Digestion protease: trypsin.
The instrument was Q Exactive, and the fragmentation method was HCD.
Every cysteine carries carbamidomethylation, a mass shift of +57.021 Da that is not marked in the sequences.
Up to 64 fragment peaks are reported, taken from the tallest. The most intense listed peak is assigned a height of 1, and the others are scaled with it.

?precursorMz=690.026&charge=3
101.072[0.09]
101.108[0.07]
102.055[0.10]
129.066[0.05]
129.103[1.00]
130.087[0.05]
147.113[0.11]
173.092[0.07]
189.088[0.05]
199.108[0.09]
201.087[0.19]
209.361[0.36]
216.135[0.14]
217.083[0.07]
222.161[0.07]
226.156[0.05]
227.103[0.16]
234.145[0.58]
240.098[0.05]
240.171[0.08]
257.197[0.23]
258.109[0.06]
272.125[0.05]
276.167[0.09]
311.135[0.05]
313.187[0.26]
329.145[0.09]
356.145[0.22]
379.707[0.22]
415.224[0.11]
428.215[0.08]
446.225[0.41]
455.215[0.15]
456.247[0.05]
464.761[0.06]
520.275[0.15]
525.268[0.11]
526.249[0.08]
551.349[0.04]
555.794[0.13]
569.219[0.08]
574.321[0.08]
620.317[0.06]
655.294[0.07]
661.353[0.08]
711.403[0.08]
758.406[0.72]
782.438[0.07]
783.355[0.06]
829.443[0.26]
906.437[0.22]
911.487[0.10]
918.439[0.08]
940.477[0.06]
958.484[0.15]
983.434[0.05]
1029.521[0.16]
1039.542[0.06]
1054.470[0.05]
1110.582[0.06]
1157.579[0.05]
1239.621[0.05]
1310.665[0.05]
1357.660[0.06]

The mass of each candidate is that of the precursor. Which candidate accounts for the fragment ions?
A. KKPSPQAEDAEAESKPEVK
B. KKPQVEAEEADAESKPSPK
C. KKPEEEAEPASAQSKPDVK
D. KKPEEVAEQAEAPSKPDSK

KKPEEVAEQAEAPSKPDSK (D). b and y ions matched in the spectrum: 4 for A, 10 for B, 4 for C and 27 for D.

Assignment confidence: secure
Marked peaks: 129.103 (b2++), 758.406 (y7), 234.145 (y2), 446.225 (y4), 313.187 (PSK internal), 829.443 (y8), 257.197 (b2), 379.707 (y7++), 906.437 (y17++), 356.145 (PEE internal), 201.087 (AE internal), 1029.521 (y10), 227.103 (PE internal), 455.215 (PEEV internal), 520.275 (b9++), 958.484 (y9), 216.135 (y2-H2O), 555.794 (b10++), 525.268 (PSKPD internal), 147.113 (y1), 415.224 (y8++), 911.487 (b8), 102.055 (Imm-E), 101.072 (Imm-Q), 199.108 (PE-CO internal), 329.145 (AEQ internal), 526.249 (PEEVA internal), 574.321 (y5), 661.353 (y6), 711.403 (b6), 240.171 (b2-NH3), 428.215 (y4-H2O), 655.294 (PEEVAE internal), 173.092 (AE-CO internal), 782.438 (b7), 101.108 (a1), 940.477 (y9-H2O), 1357.660 (y13), 620.317 (b11++), 1039.542 (b9), 1110.582 (b10), 258.109 (EQ internal), 240.098 (EQ-H2O internal), 456.247 (b8++), 1157.579 (y11), 1310.665 (b12), 226.156 (KP internal), 272.125 (AEA internal), 1239.621 (b11), 130.087 (y1-NH3), 311.135 (AEQ-H2O internal)